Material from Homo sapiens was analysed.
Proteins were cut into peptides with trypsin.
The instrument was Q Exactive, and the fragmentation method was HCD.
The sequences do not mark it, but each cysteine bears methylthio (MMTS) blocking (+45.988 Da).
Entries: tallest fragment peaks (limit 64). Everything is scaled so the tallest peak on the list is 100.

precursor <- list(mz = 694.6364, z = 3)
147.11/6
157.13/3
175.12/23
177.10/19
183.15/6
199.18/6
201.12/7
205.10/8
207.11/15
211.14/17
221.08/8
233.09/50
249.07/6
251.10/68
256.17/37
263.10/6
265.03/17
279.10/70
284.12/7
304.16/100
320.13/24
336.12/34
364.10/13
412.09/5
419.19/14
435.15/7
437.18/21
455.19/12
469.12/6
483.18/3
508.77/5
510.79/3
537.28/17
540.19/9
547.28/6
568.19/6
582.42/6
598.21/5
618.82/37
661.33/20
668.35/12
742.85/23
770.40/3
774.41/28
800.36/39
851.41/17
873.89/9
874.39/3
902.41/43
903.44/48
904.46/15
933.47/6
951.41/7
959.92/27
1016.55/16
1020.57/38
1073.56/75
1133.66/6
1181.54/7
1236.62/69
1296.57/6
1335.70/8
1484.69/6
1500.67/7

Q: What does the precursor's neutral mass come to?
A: Multiplying (m/z − 1.00728) by 3 gives a neutral mass of 2080.887 Da.

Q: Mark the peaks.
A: {"175.12": "y1 +R", "304.16": "y2 +E", "419.19": "y3 +D", "547.28": "y4 +K", "661.33": "y5 +N", "774.41": "y6 +L", "1016.55": "y8 +LE", "508.77": "y8^2", "1073.56": "y9 +G", "537.28": "y9^2", "1236.62": "y10 +Y", "618.82": "y10^2", "1335.70": "y11 +V", "668.35": "y11^2", "1484.69": "y12 +C", "742.85": "y12^2", "800.36": "y13^2 +D", "873.89": "y14^2 +F", "902.41": "y15^2 +G", "959.92": "y16^2 +D", "279.10": "b2 +YD", "336.12": "b3 +G", "598.21": "b5 +FD", "951.41": "y16-NH3^2", "251.10": "a2", "177.10": "internal-GF-CO", "205.10": "internal-GF", "221.08": "internal-CV-CO", "249.07": "internal-CV", "263.10": "internal-FD", "265.03": "internal-DC", "320.13": "internal-DGF", "364.10": "internal-DCV", "435.15": "internal-DGFD", "469.12": "internal-GFDC"}

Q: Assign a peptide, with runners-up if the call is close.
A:
- YDGFDCVYGLELNKDER [0.99]

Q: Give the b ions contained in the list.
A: b2, b3 and b5.